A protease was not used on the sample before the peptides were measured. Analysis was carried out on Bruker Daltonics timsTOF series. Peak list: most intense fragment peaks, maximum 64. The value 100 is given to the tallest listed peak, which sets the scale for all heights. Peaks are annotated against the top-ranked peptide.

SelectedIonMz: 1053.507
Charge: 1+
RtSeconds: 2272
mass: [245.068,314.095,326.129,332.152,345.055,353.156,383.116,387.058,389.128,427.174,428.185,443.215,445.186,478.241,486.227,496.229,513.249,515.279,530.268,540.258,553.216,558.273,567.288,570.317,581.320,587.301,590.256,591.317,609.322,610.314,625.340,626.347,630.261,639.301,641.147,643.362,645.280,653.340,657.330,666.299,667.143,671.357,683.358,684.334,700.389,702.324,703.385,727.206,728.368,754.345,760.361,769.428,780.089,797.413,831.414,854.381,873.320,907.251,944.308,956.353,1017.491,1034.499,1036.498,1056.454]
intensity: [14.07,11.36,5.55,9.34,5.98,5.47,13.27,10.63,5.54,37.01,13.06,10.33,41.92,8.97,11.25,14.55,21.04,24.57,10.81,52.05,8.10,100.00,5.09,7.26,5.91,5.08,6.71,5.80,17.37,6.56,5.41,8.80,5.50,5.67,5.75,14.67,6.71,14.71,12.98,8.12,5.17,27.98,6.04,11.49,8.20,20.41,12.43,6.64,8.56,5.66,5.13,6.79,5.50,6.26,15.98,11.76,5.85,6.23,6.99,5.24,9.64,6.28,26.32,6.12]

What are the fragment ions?
326.13	y3 +SGY
496.23	y5 +IG
609.32	y6 +L
245.07	b2 +DE
445.19	b4 +SI
558.27	b5 +L
671.36	b6 +I
728.37	b7 +G
478.24	y5-H2O
591.32	y6-H2O
540.26	b5-H2O
653.34	b6-H2O
797.41	b8-H2O
854.38	b9-H2O
530.27	a5
643.36	a6
1036.50	precursor-NH3

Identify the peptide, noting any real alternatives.
1) DESILIGSGY [0.99]

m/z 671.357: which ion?
The m/z 671.357 peak is b6, meaning the first 6 residues (DESILI), charge 1+.